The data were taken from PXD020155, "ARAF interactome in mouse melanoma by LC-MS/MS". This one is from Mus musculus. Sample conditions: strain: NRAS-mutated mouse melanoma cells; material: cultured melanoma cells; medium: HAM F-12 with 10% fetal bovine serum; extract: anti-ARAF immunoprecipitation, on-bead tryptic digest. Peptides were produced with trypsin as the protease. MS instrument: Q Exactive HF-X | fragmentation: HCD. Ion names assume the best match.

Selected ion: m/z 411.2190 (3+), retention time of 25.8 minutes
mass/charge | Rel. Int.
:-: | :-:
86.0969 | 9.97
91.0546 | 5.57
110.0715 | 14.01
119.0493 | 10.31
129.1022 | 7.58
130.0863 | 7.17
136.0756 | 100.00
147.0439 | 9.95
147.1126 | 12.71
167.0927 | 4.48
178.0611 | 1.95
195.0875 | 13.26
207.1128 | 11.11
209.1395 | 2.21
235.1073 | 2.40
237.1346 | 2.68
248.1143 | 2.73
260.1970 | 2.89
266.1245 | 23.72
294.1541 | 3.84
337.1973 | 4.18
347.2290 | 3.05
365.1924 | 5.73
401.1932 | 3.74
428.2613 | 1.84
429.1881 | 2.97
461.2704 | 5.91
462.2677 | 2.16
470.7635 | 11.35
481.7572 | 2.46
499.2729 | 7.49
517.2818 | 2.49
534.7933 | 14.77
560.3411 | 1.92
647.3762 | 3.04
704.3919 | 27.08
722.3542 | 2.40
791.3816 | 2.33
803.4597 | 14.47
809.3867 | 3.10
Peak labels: {"Imm-Y": 136.08, "y7": 704.39, "internal AGH": 266.12, "y11^2": 534.79, "y8": 803.46, "Imm-H": 110.07, "internal GH": 195.09, "y1": 147.11, "y9^2": 470.76, "a2": 207.11, "Imm-L/I": 86.10, "y1-H2O": 129.10, "y10^2": 499.27, "y1-NH3": 130.09, "y4": 461.27, "internal AGHV": 365.19, "internal GH-CO": 167.09, "internal GHV": 294.15, "a4": 401.19, "y3": 347.23, "y6": 647.38, "b4": 429.19, "y2": 260.20, "internal HV": 237.13, "b2": 235.11, "internal HV-CO": 209.14, "y5": 560.34}
Assignment: YAGHVGSVNSIK (99%)
Chemical formula: C54H86N16O17; Calculated mass: 1230.6357 Da; Bonds covered: 11 of 11; Protein match: WD repeat-containing protein 37 (Wdr37, Q8CBE3); Location: 195-206; Protein's organism: Mus musculus; Precursor neutral mass: 1230.635 Da; Order not fixed by the main ion series: none